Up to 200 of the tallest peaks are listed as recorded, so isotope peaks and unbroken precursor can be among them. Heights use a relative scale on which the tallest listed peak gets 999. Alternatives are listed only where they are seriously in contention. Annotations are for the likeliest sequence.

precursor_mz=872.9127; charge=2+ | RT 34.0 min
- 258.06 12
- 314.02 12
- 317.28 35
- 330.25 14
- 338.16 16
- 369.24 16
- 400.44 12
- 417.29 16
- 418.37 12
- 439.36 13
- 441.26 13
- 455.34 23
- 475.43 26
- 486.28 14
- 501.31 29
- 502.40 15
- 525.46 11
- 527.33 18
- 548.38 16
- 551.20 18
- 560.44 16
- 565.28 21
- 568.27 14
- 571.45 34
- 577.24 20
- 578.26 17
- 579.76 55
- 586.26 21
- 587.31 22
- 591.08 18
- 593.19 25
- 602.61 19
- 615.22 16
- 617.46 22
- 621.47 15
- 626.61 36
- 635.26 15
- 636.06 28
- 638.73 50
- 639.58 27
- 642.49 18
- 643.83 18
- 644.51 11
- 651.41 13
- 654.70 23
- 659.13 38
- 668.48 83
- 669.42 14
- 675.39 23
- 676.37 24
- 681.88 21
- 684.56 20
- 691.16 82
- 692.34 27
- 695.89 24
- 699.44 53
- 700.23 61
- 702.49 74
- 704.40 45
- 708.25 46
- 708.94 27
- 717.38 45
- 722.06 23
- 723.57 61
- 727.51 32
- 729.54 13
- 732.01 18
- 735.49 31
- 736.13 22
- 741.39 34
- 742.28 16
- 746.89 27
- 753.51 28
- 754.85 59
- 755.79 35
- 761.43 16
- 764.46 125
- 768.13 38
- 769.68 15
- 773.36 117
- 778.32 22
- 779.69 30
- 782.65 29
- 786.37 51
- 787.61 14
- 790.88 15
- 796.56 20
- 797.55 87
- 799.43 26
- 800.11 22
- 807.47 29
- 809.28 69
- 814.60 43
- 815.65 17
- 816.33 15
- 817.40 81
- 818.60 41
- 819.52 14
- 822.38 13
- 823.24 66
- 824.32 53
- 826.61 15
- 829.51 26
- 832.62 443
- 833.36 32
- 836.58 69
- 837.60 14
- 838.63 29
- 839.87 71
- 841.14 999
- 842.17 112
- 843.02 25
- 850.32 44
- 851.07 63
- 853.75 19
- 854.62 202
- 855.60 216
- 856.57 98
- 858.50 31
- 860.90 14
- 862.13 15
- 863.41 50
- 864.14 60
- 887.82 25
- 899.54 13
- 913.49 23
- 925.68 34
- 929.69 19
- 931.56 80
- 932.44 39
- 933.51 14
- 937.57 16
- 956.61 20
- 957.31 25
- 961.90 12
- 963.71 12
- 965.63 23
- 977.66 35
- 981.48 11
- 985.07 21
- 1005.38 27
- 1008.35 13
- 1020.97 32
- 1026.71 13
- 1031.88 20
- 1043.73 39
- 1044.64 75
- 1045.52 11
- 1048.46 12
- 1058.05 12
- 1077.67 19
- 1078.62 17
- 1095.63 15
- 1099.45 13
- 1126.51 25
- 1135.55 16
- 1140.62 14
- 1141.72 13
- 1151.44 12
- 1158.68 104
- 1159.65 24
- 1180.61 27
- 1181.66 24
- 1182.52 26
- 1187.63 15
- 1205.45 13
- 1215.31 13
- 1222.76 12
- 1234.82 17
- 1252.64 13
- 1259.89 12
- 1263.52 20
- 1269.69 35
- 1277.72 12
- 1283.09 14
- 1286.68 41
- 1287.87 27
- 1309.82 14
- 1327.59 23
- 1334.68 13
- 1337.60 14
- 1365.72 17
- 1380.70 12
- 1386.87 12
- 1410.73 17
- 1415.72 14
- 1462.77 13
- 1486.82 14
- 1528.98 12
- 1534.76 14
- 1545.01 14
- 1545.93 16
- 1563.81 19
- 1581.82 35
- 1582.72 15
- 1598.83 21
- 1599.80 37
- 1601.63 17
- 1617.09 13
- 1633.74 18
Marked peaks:
1158.68: y10
797.55: b7-NH3
817.40: y7
931.56: y8
1044.64: y9
702.49: y6
814.60: b7
1286.68: y11
818.60: y7 iso1
932.44: y8 iso1
317.28: y3
1581.82: b14-NH3
1269.69: y11-NH3
1287.87: y11 iso1
1180.61: b10
799.43: y7-H2O
1181.66: b10 iso1
1159.65: y10 iso1
913.49: y8-H2O
1327.59: b11
587.31: b5
1598.83: b14
796.56: b7-H2O
815.65: b7 iso1
1582.72: b14-NH3 iso1
1045.52: y9 iso1
Interpretation: SLEEQNLNDHM(ox)TGIK
Confidence: almost certain
Mods: oxidation on M11
Precursor mass error: +0.6 ppm
Share of listed intensity explained: 14%
Bond coverage: 10 of 14
Source protein: Isoleucine--tRNA ligase (ileS, A0A9X8WQD8)
Protein positions: 1020-1034
Precursor neutral mass: 1743.811 Da
Residues whose order the peaks leave open: S1-E4, G13-I14

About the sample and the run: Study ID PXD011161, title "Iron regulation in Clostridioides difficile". The sample analysed here came from Clostridioides difficile 050-P50-2011. The study examines how Clostridioides difficile adapts to iron limitation and what role the ferric uptake regulator Fur plays, using transcriptomics, proteomics and metabolomics. Wild type and a fur mutant were grown in minimal medium with low (0.2 µM) or high (15 µM) iron and harvested in exponential phase. Recorded for this sample: material: cells (cytoplasmic proteome); genotype: wild type; treatment: low iron; dose: 0.2 µM iron; time: exponential growth phase; medium: Clostridium difficile minimal medium (CDMM). The protease used was trypsin. The fragmentation method was CID, and the measurements were made on LTQ Orbitrap Elite. Expect fragment mass errors of up to 0.5 m/z.